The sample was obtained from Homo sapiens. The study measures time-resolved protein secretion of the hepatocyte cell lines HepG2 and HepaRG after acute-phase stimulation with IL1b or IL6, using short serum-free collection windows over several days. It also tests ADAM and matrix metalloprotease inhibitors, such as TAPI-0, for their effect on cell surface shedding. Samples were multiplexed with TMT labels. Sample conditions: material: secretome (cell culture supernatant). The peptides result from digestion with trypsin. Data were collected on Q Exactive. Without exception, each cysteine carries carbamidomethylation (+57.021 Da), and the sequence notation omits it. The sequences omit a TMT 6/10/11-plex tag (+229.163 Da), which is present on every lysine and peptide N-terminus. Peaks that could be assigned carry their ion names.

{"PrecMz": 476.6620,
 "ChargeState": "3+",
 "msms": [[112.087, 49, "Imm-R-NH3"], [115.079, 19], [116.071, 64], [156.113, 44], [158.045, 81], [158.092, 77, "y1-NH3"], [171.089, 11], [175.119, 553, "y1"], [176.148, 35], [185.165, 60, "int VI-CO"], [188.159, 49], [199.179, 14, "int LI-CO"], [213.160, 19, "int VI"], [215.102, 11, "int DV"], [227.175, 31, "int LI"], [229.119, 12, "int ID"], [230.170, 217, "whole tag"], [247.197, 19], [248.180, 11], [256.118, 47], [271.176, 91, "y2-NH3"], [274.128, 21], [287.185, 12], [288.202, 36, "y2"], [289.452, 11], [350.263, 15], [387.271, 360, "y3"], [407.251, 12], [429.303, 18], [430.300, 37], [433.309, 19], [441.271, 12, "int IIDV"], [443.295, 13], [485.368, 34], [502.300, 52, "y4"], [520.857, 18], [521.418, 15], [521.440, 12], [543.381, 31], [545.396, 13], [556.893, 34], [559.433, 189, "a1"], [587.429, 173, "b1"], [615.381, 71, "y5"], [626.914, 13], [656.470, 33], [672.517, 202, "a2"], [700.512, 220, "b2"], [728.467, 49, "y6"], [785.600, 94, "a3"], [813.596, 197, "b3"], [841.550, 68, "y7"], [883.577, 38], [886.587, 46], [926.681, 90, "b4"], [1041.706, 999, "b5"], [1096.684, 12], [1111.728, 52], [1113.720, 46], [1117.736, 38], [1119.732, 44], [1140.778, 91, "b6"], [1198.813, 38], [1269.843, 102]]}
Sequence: KLIIDVIR - firm
Modified residues: only the fixed ones; Chemical formula: C61[13C]8H124N14[15N]2O15; Precursor error: +0.0 ppm; Share of listed intensity explained: 78%; Measured neutral mass: 1426.964 Da